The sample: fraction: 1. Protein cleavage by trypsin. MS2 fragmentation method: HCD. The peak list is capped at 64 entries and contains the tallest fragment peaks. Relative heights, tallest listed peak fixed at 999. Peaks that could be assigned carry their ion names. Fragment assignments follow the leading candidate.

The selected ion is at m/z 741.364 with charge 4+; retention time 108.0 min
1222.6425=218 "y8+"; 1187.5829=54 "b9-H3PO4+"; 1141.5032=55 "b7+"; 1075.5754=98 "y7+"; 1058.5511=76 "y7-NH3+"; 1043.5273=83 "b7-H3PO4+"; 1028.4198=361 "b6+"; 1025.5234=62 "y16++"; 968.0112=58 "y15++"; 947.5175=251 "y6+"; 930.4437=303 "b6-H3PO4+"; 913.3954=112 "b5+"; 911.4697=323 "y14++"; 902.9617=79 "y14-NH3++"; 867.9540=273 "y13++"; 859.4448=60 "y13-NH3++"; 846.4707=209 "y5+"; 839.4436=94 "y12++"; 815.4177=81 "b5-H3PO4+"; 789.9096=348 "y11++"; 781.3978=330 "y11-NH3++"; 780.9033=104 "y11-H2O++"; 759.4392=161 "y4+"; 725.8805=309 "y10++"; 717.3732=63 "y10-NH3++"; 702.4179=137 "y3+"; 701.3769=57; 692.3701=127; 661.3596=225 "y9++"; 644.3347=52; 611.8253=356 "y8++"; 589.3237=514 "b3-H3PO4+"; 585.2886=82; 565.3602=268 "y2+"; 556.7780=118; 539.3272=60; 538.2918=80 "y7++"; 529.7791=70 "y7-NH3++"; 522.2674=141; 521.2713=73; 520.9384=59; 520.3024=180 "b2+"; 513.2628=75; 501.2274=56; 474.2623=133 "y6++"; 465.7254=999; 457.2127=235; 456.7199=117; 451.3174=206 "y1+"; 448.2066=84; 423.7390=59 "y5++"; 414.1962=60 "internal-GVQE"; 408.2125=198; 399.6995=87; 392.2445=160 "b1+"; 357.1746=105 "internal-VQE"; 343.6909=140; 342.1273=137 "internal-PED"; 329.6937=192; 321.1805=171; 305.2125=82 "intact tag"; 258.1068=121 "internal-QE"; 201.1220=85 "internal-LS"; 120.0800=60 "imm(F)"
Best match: [TMTpro]-SQS[Phospho]PEDLSGVQEVFQTSGHNK[TMTpro] (0.99)
Modifications: a TMTpro tag on the N-terminus, phosphorylation on S3 and a TMTpro tag on K21; Calculated mass: 2961.4366 Da; Intensity explained: 70%; Bond coverage: 18 of 20; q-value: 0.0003